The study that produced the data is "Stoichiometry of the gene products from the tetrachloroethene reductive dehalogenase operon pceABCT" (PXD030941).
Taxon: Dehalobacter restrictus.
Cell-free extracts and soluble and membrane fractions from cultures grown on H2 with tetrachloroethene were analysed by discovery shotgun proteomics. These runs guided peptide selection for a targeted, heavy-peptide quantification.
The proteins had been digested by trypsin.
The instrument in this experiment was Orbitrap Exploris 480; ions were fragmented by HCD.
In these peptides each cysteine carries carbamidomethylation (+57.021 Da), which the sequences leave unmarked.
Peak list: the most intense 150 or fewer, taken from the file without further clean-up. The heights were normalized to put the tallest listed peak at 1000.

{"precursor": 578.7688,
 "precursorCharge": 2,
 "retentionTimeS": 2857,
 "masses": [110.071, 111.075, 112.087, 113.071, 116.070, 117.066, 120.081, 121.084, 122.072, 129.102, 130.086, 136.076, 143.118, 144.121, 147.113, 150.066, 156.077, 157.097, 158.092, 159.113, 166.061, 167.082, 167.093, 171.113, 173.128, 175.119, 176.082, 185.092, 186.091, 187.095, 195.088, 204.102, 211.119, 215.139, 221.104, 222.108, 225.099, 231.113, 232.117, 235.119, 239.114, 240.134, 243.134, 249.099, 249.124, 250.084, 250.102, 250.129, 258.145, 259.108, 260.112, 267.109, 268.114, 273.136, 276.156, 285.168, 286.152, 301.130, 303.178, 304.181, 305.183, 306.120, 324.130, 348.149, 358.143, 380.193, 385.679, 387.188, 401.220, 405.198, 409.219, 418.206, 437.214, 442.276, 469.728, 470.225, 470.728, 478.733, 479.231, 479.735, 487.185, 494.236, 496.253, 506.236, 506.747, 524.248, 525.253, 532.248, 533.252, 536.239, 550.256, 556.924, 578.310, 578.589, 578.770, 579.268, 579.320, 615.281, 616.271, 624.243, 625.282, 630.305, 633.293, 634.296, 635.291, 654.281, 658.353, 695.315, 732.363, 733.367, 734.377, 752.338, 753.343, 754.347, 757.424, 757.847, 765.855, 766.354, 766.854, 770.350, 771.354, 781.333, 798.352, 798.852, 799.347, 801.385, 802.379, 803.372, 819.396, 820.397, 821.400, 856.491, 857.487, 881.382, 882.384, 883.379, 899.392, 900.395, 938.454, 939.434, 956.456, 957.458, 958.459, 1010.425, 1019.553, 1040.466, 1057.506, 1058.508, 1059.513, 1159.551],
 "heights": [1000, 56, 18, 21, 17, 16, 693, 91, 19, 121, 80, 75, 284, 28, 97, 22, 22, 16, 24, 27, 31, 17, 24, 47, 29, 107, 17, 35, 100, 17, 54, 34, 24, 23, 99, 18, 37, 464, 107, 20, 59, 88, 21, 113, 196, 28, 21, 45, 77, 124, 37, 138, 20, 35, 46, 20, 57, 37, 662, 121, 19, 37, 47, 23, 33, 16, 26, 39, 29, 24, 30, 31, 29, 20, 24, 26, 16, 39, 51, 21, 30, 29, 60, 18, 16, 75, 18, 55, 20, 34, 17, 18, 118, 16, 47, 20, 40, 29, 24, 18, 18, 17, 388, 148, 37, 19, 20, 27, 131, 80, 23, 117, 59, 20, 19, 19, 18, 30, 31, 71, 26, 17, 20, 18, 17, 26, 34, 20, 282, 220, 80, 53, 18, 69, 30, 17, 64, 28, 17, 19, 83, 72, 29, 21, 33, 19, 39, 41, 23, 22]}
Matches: {"GSIEHPMEEK": 0.99}
PTMs: none; Chemical formula: C48H77N13O18S; Explained intensity: 31%; Bond coverage: 9 of 9; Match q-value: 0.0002; From protein: Desulfoferrodoxin (GQ588_04810, A0A857DIH4); Position in protein: 65-74; Precursor neutral mass: 1155.523 Da; Specificity: one end was not made by the enzyme; Order taken from the database: none
Matched peaks: 147.113 = y1 | 276.156 = y2 | 405.198 = y3 | 536.239 = y4 | 633.293 = y5 | 770.350 = y6 | 385.679 = y6^2+ | 899.392 = y7 | 506.747 = y8^2+ | 550.256 = y9^2+ | 258.145 = b3 | 387.188 = b4 | 524.248 = b5 | 752.338 = b7 | 881.382 = b8 | 1010.425 = b9 | 129.102 = y1-18 | 130.086 = y1-17 | 615.281 = y5-18 | 616.271 = y5-17 | 240.134 = b3-18 | 506.236 = b5-18 | 117.066 = a2 | 496.253 = a5 | 578.770 = p^2+ | 358.143 = int. PME | 380.193 = int. IEH | 487.185 = int. PMEE | 110.071 = immonium H | 111.075 = immonium H isotope | 525.253 = b5 isotope | 579.268 = p^2+ isotope | 634.296 = y5 isotope | 753.343 = b7 isotope | 754.347 = b7 2nd isotope | 771.354 = y6 isotope | 882.384 = b8 isotope | 900.395 = y7 isotope